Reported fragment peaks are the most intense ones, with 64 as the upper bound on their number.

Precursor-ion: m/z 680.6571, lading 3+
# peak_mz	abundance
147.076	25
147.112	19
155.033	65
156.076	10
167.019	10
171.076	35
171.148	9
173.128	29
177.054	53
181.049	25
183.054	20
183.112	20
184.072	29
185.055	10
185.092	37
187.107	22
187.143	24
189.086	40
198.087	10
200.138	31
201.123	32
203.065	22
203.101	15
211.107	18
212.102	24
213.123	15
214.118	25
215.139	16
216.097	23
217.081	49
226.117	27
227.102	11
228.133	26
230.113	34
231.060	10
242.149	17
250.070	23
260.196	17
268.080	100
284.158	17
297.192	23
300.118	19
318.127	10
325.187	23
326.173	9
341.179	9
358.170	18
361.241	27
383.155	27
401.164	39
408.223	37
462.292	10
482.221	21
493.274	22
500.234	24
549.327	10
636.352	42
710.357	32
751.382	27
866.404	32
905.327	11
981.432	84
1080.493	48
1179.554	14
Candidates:
#1 TDTTVNTQVVDDDSSTTLK (confidence 99%)
Mods: none
Monoisotopic mass: 2038.9542 Da
Precursor error: -2.3 ppm
Share of listed intensity explained: 32%
Bond coverage: 13 of 18
Precursor neutral mass: 2038.949 Da
Peaks accounted for: 147.11 [y1] | 189.09 [a2] | 217.08 [b2] | 260.20 [y2] | 300.12 [b3-H2O] | 318.13 [b3] | 361.24 [y3] | 401.16 [b4-H2O] | 462.29 [y4] | 482.22 [y9-H2O(2+)] | 500.23 [b5-H2O] | 549.33 [y5] | 636.35 [y6] | 751.38 [y7] | 866.40 [y8] | 981.43 [y9] | 1080.49 [y10] | 1179.55 [y11]

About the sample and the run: The analysed material came from Aspergillus niger. The study asks whether a single Aspergillus niger colony adapts its molecular responses locally when different parts of it grow on spatially separated carbon substrates (glucose, wheat bran, sugar beet pulp). Colony sections were profiled by transcriptomics, proteomics and metabolomics; this dataset holds a proteomics run. Experimental condition: extract: tryptic peptides. The peptides result from digestion with trypsin. The data come from Q Exactive.